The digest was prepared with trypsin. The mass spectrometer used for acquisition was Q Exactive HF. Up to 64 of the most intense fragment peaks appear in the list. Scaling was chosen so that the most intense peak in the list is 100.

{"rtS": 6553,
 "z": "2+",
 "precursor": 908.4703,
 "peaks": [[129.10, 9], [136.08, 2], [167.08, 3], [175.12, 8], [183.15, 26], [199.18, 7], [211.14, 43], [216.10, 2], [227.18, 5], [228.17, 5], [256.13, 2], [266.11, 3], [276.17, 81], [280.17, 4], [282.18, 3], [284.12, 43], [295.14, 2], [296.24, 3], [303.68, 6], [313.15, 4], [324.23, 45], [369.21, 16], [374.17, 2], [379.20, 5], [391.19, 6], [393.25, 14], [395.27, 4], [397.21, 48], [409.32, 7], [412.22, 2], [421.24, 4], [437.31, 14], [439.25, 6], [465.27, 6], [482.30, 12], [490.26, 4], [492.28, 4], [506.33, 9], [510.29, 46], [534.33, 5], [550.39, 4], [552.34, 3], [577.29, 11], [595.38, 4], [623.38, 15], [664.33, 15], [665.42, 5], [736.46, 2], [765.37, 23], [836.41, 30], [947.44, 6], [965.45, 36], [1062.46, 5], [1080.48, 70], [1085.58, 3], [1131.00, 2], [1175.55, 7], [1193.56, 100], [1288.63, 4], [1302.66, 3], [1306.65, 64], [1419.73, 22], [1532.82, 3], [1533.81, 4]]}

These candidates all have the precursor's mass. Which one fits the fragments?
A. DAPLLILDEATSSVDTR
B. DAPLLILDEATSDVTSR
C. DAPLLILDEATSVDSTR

(A)

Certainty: 99%
What each peak is: {"175.12": "y1", "183.15": "internal PL-CO", "199.18": "internal LL-CO", "211.14": "internal PL", "227.18": "internal LL", "256.13": "a3", "266.11": "b3-H2O", "276.17": "y2", "282.18": "internal APL", "284.12": "b3", "324.23": "internal PLL", "369.21": "a4", "374.17": "y3-NH3", "379.20": "b4-H2O", "391.19": "y3", "395.27": "internal APLL", "397.21": "b4", "437.31": "internal PLLI", "482.30": "a5", "490.26": "y4", "492.28": "b5-H2O", "510.29": "b5", "550.39": "internal PLLIL", "577.29": "y5", "595.38": "a6", "623.38": "b6", "664.33": "y6", "665.42": "internal PLLILD", "736.46": "b7", "765.37": "y7", "836.41": "y8", "947.44": "y9-H2O", "965.45": "y9", "1062.46": "y10-H2O", "1080.48": "y10", "1175.55": "y11-H2O", "1193.56": "y11", "1288.63": "y12-H2O", "1306.65": "y12", "1419.73": "y13", "1532.82": "y14"}